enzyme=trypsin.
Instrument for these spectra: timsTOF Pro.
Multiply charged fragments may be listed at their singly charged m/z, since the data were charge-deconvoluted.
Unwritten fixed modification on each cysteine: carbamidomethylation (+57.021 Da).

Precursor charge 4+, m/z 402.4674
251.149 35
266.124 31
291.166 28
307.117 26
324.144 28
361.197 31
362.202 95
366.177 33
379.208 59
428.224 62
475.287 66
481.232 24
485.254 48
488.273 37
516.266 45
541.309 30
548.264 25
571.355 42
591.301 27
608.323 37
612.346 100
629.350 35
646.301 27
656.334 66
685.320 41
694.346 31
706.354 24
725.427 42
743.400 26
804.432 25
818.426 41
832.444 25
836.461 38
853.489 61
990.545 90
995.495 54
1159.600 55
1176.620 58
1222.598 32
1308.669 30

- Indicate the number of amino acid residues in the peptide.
  Length: 13 residues.

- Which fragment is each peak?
  y3 +NTK	362.202
y4 +I	475.287
y5 +H	612.346
y6 +L	725.427
y7 +Q	853.489
y8 +H	990.545
y9 +W	1176.620
y7-NH3	836.461
y9-NH3	1159.600
b7-CH4SO	818.426
internal HQL	379.208
internal HQLH	516.266

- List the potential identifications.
  VM[Oxidation]ALWHQLHINTK [high]

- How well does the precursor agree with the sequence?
  The calculated value is m/z 402.4685, and the resulting error is -2.8 ppm.

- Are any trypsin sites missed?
  None were missed.